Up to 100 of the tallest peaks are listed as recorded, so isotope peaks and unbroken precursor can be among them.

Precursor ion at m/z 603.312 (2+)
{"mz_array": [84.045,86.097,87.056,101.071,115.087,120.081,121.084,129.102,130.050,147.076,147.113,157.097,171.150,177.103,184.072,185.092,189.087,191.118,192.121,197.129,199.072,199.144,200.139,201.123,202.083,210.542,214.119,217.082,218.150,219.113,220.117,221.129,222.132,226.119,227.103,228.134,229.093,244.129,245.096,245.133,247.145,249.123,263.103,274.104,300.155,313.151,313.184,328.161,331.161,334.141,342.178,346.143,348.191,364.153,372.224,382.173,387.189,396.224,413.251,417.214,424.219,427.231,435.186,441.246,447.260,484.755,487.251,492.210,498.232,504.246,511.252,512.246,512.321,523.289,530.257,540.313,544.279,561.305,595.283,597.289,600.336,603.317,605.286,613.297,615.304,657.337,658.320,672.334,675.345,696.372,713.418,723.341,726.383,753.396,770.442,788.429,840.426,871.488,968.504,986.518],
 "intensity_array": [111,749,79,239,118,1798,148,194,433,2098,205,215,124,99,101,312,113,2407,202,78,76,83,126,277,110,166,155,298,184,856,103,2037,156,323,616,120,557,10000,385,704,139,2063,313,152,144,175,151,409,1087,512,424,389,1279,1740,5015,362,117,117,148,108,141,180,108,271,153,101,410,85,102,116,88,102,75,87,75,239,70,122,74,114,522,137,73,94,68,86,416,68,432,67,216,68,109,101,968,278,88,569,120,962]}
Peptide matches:
1. AFDTGLIDPGAK picked at isotope +1, probability 0.90
Elemental formula: C54H85N13O18
Bonds covered: 9 of 11
Neutral mass: 1204.609 Da (M+1 peak)
Residues whose order the peaks leave open: A1-F2, P9-G10
Annotated peaks: Imm-L/I at 86.097, Imm-F at 120.081, Imm-F isotope at 121.084, y1-H2O at 129.102, y1 at 147.113, a2 at 191.118, a2 isotope at 192.121, y2-H2O at 200.139, y2-NH3 at 201.123, y2 at 218.150, b2 at 219.113, b2 isotope at 220.117, PGA internal at 226.119, DTG internal at 274.104, b3 at 334.141, FDT-H2O internal at 346.143, FDT internal at 364.153, y4 at 372.224, DTGL internal at 387.189, b4 at 435.186, y10-H2O 2+ at 484.755, y5 at 487.251, b5 at 492.210, y6 at 600.336, y7 at 713.418, y8 at 770.442, y9 at 871.488, y10-H2O at 968.504, y10 at 986.518

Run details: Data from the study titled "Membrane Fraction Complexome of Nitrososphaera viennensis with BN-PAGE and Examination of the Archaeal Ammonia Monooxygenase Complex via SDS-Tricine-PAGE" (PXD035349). Organism of origin: Nitrososphaera viennensis EN76. Recorded for this sample: strain: EN76; material: membrane fraction; medium: freshwater medium with ammonium chloride and pyruvate; setting: continuous bioreactor culture; extract: n-dodecyl-beta-D-maltoside solubilised membrane proteins, gel bands. Peptides were produced with trypsin as the protease. Spectrometer: Q Exactive HF. Peaks come from MaxQuant's processed lists, in which most multiply charged fragments are given as 1+.